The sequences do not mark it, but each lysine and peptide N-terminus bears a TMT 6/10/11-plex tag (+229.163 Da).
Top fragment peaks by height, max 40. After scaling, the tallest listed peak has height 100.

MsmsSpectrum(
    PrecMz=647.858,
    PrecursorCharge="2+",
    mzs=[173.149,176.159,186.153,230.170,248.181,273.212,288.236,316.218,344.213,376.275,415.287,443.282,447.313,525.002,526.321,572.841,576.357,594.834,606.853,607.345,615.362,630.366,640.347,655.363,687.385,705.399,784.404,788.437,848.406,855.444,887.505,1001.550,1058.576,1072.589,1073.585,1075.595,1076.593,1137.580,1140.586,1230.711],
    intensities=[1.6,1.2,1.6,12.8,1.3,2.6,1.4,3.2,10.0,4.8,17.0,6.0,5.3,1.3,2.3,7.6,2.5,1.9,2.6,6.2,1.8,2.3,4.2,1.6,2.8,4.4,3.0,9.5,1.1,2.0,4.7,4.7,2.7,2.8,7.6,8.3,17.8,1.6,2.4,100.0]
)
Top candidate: NVM[+15.9949]EEAK, probability 0.99
Theoretical neutral mass: 1293.7004 Da
Explained intensity: 33%
From protein: Coatomer subunit beta' (COPB2, A0A8C0QHX9)
Position in protein: 834-840
Taxon: Canis lupus
Measured neutral mass: 1293.701 Da
Order taken from the database: none
Fragment ions: y1 = 376.275, y2 = 447.313, y3 = 576.357, y4 = 705.399, b1 = 344.213, b2 = 443.282, b5 = 848.406, y4-H2O = 687.385, y5-CH4SO = 788.437, y6-CH4SO = 887.505, b3-CH4SO = 526.321, b4-CH4SO = 655.363, b5-CH4SO = 784.404, b6-CH4SO = 855.444, a1 = 316.218, a2 = 415.287, cleaved tag = 230.170

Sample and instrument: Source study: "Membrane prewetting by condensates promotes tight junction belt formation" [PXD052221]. Biological source: Canis lupus familiaris. Conditions of this sample: strain: MDCK-II. Digestion protease: trypsin. Tandem mass spectra were obtained on Orbitrap Fusion Lumos.